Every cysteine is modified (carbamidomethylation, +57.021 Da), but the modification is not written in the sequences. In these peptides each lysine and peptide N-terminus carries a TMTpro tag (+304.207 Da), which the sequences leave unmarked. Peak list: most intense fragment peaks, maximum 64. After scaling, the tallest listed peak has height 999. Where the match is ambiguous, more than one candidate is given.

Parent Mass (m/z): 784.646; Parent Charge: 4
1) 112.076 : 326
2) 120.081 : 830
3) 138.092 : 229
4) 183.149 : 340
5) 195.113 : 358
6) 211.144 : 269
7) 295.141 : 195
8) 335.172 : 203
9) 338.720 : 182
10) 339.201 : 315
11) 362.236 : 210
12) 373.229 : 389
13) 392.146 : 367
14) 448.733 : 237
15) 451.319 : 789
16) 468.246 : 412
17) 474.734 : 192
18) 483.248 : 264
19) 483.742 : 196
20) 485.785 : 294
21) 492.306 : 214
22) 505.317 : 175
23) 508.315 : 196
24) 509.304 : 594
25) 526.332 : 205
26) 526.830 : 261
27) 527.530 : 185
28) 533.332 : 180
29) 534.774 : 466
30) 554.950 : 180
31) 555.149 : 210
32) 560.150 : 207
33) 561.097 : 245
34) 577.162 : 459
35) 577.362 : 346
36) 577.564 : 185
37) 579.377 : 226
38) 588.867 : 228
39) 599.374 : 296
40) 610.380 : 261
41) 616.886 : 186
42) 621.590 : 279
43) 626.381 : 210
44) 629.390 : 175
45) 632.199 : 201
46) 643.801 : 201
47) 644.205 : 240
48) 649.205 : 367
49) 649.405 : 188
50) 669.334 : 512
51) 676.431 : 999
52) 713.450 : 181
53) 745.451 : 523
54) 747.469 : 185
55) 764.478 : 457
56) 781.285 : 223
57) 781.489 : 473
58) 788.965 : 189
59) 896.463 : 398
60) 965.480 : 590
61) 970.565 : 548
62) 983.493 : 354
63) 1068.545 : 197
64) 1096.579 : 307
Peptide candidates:
  GFCNISLFEDLPLQEPQS(ph)PQK	99%
PTMs: phosphorylation on S18 | Chemical formula: C125[13C]14H218N29[15N]4O44PS | Share of listed intensity explained: 50% | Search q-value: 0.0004 | From protein: Zinc finger protein PLAGL1 (PLAGL1, Q9UM63)
Explained peaks: immonium F 120.081; int. LP-CO 183.149; int. LP 211.144; y3++ 338.720; int. PLQ 339.201; b1 362.236; y4-H3PO4++ 373.229; int. FED 392.146; y1 451.319; int. PLQE 468.246; y6-H3PO4++ 485.785; b2 509.304; y6++ 534.774; y2 579.377; b3 669.334; y3 676.431; y4-H3PO4 745.451; b5 896.463; b6-H2O 965.480; y6-H3PO4 970.565; b6 983.493; y6 1068.545; b7 1096.579

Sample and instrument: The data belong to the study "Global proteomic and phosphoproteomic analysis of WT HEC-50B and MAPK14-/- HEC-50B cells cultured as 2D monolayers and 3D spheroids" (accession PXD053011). The sample material stems from Homo sapiens. Experimental condition: strain: HEC-50B; material: cells; time: 12 days culture; extract: phosphopeptides (Fe-NTA enrichment); mixed conditions: wild type and MAPK14 knockout, 2D monolayer and 3D spheroid; fraction: 2. The sample was digested using trypsin. Instrument used: Orbitrap Exploris 480. Fragmentation used: HCD.